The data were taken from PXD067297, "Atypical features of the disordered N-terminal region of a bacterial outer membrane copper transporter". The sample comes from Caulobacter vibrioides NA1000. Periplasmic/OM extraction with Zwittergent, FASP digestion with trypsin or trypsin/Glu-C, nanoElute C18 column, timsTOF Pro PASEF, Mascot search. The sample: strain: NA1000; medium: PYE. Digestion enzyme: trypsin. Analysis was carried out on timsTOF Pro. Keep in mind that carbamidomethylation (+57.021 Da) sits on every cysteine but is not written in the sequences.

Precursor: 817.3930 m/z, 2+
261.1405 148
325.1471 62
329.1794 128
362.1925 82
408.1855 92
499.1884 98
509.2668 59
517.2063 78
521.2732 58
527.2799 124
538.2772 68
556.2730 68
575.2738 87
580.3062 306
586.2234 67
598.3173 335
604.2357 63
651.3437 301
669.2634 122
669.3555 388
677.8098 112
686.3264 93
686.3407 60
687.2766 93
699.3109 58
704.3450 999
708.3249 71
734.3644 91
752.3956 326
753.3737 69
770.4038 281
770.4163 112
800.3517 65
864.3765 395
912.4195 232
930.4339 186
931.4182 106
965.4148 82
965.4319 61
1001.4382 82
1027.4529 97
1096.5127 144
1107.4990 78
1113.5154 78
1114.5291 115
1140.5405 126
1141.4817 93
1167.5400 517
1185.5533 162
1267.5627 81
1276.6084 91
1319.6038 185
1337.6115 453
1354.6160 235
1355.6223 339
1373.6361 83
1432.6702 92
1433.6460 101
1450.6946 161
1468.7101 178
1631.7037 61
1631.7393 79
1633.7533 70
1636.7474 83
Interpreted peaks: 261.14 [y2] | 329.18 [b3] | 362.19 [y3] | 509.27 [b5-H2O] | 527.28 [b5] | 580.31 [b6-H2O] | 598.32 [b6] | 651.34 [b7-H2O] | 669.36 [b7] | 686.34 [y7-H2O] | 704.35 [y7] | 752.40 [b8-H2O] | 753.37 [b8-NH3] | 770.40 [b8] | 864.38 [y8] | 912.42 [b9-H2O] | 930.43 [b9] | 965.43 [y9] | 1096.51 [b11-H2O] | 1107.50 [y11] | 1114.53 [b11] | 1167.54 [b12-H2O] | 1185.55 [b12] | 1355.62 [b14-H2O] | 1373.64 [b14] | 1468.71 [b15-H2O]
Best match: INTPTAATCPSASTIE (99%)
Matched intensity: 61% | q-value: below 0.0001 | Source protein: TonB-dependent outer membrane receptor (CCNA_01034, A0A0H3C8G9) | Residues: 800-815 | Termini: one end was not made by the enzyme | Order not shown by the fragments: I1-T3, P4-T5, P10-S11, I15-E16